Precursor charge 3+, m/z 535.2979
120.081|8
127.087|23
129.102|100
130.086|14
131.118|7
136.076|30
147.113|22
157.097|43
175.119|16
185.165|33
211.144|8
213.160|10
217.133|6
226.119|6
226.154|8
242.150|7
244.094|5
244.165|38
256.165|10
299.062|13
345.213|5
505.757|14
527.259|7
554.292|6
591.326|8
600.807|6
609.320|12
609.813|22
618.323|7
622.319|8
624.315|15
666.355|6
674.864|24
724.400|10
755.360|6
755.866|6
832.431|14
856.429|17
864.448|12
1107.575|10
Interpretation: [Carbamyl]-LVIQDKNKYNTPK (confident)
Mods: carbamylation on the N-terminus
Precursor error: -0.7 ppm
Matched intensity: 69%
Organism: Homo sapiens
Precursor neutral mass: 1602.872 Da
Peak assignments: [(129.102, "a1"), (130.086, "y1-NH3"), (136.076, "imm(Y)"), (147.113, "y1"), (157.097, "b1"), (185.165, "int VI-CO"), (213.160, "int VI"), (226.154, "y2-H2O"), (242.150, "int IQ"), (244.094, "int QD"), (244.165, "y2"), (256.165, "b2"), (345.213, "y3"), (554.292, "y9++"), (609.320, "y10-H2O++"), (609.813, "y10-NH3++"), (618.323, "y10++"), (622.319, "y5"), (666.355, "y11-NH3++"), (674.864, "y11++"), (724.400, "y12++"), (1107.575, "y9")]

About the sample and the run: The sample under study is from Homo sapiens. Conditions of this sample: material: lung tissue; clinical group: lung squamous cell carcinoma tumor; method: label-free LC-MS/MS, Q Exactive, basic reversed-phase fractionation; fraction: bRPLC fraction 02. Proteins were cut into peptides with trypsin. Fragmentation method: HCD.